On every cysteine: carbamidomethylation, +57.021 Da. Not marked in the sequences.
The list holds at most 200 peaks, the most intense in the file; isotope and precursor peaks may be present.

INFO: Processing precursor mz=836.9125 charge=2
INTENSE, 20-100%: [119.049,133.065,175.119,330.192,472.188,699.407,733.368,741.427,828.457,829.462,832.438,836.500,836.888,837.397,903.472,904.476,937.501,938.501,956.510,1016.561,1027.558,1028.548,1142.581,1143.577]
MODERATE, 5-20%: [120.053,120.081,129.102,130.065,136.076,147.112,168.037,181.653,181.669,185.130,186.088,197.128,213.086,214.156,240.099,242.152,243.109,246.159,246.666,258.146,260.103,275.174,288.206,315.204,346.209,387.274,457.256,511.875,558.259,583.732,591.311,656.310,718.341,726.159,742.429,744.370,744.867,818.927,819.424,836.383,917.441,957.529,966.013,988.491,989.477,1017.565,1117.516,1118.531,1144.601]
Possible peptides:
- ANPDMQIAVGGCLAQK, 99%
Chemical formula: C69H117N21O23S2 | Precursor error: +1.9 ppm | Backbone bonds with an ion: 9 of 15 | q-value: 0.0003 | Protein match: tRNA-2-methylthio-N(6)-dimethylallyladenosine synthase (miaB, P9WK05) | Protein positions: 126-141 | Residues the ladder does not order: A1-N2, P3-M5, G10-L13
Annotated peaks: 129.102 = y1-H2O, 147.112 = y1, 186.088 = b2, 258.146 = y2-NH3, 275.174 = y2, 346.209 = y3, 733.368 = y7, 744.370 = y14++, 744.867 = y14++ isotope, 832.438 = y8, 903.472 = y9, 904.476 = y9 isotope, 1016.561 = y10, 1017.565 = y10 isotope, 1144.601 = y11

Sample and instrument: Source species: Mycobacterium tuberculosis H37Rv. Digestion: trypsin. The data come from Orbitrap Eclipse.